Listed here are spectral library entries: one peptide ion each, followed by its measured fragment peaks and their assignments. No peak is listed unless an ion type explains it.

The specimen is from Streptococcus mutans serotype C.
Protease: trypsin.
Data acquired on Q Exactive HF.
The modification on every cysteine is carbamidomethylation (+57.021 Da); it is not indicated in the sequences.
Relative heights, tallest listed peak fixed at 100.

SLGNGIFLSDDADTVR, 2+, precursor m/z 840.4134
<peaks>
120.081|6 = Imm-F
172.071|6 = int GN
173.128|25 = a2+
175.119|10 = y1+
201.123|13 = b2+
229.093|10 = int GNG
258.143|4 = b3+
285.154|5 = int LGN
375.234|20 = y3+
411.196|8 = b5-H2O+
412.181|15 = b5-NH3+
429.208|7 = b5+
524.281|4 = b6-H2O+
525.267|5 = b6-NH3+
561.298|22 = y5+
676.323|18 = y6+
791.351|12 = y7+
878.382|56 = y8+
991.467|46 = y9+
1120.520|4 = y10-H2O+
1138.535|100 = y10+
1251.619|10 = y11+
1308.641|14 = y12+
1479.710|6 = y14+
</peaks>
Certainty: 99%

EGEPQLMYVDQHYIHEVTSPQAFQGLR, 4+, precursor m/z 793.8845
<peaks>
226.119|100 = int PQ
298.103|20 = b3-H2O+
339.202|32 = int PQL
345.225|24 = y3+
450.239|22 = y8-NH3++
456.257|7 = y4-NH3+
458.752|46 = y8++
473.284|27 = y4+
523.216|9 = b5-H2O+
620.353|65 = y5+
636.300|15 = b6-H2O+
691.387|84 = y6+
802.418|16 = y7-NH3+
819.451|30 = y7+
916.498|73 = y8+
1003.526|31 = y9+
1063.503|7 = y18++
1104.575|47 = y10+
1203.635|18 = y11+
1260.095|7 = y21++
1332.697|12 = y12+
1469.741|17 = y13+
1582.814|7 = y14+
</peaks>
Certainty: 99%